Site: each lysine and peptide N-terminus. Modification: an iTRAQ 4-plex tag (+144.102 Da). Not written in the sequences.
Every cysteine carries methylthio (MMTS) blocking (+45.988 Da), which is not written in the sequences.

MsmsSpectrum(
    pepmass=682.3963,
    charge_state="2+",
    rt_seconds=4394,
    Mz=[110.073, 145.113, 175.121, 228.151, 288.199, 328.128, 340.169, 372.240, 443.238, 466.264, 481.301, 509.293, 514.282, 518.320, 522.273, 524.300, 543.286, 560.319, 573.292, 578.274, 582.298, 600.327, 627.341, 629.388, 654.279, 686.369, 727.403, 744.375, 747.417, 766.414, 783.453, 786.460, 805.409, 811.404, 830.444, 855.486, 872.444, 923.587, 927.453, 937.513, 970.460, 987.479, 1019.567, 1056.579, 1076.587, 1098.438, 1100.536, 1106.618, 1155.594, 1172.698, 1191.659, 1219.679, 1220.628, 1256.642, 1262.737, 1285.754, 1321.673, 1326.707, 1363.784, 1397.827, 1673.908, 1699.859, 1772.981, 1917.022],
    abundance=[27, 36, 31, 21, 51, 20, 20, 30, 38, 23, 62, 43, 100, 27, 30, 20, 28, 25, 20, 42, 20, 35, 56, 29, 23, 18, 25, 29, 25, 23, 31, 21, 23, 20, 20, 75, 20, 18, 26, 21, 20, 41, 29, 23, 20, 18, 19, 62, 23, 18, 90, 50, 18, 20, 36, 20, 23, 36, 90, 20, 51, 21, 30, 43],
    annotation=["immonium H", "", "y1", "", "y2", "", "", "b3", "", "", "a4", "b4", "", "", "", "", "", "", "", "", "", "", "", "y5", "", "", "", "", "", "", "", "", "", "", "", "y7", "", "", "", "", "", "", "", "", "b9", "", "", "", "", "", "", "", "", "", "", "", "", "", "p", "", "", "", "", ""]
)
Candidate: LGGHPEVLEIR - 0.90
PTMs: only the fixed ones; Elemental formula: C58[13C]3H102N17[15N]O17; Precursor mass error: +2.9 ppm; Matched intensity: 22%; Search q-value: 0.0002; From protein: Acetylornithine aminotransferase (argD, A0A2W1K789); Residues: 314-324; Protein's organism: Acidithiobacillus ferrooxidans; Order not shown by the fragments: L1-G3, P5-E6, V7-E9

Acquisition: This one is from Acidithiobacillus ferrooxidans ATCC 53993. Experimental condition: strain: ATCC 53993; material: cells; itraq mix: control (114), adapted to 100 mM CdSO4 (115), 60 min shock in 75 mM CdSO4 (116). Protein digestion was performed with trypsin. The instrument used was TripleTOF 5600.